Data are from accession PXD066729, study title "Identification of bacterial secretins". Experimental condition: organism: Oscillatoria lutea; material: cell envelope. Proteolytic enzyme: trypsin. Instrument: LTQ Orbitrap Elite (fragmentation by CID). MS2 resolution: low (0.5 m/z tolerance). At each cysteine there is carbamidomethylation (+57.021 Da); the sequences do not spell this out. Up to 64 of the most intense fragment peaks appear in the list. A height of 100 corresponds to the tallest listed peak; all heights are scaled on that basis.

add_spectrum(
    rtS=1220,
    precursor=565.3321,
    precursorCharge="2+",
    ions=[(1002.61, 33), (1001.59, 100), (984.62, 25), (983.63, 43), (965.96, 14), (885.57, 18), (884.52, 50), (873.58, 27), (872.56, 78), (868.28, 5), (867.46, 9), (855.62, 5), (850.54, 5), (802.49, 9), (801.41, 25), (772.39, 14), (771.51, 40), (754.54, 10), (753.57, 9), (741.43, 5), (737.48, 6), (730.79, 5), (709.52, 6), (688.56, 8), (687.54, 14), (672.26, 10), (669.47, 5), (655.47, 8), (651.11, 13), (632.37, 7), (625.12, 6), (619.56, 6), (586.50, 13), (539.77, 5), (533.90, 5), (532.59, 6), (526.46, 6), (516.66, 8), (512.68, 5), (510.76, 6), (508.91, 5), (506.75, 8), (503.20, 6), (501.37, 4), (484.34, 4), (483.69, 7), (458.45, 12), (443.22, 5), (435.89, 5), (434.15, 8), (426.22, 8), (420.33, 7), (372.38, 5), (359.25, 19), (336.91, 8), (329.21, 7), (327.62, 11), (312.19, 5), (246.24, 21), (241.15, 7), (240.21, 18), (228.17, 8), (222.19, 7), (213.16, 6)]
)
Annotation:
ion	m/z
y9+	1001.59
y8+	872.56
b8+	884.52
b9+	983.63
b7+	771.51
y9+ 13C	1002.61
y8+ 13C	873.58
y7+	801.41
b9+ 13C	984.62
y2+	246.24
y3+	359.25
b2-H2O+	240.21
b8+ 13C	885.57
y6+	687.54
b7+ 13C	772.39
y5+	586.50
y4+	458.45
b6+	672.26
b7-NH3+	754.54
y7+ 13C	802.49
b8-NH3+	867.46
b7-H2O+	753.57
y6+ 13C	688.56
b6++	336.91
y2-H2O+	228.17
b6-NH3+	655.47
b4-NH3+	426.22
b3+	329.21
y8-NH3+	855.62
y6-H2O+	669.47
b8-NH3+ 13C	868.28
b3-NH3+	312.19
b4+	443.22
y9++	501.37
Putative peptide: KEANTQVLVK
Certainty: 0.99
Calculated mass: 1128.6503 Da | Precursor mass error: -0.6 ppm | Bonds covered: 9 of 9 | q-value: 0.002 | Source protein: Type IV pilus secretin PilQ (pilQ, Q1D0B4) | Precursor neutral mass: 1128.650 Da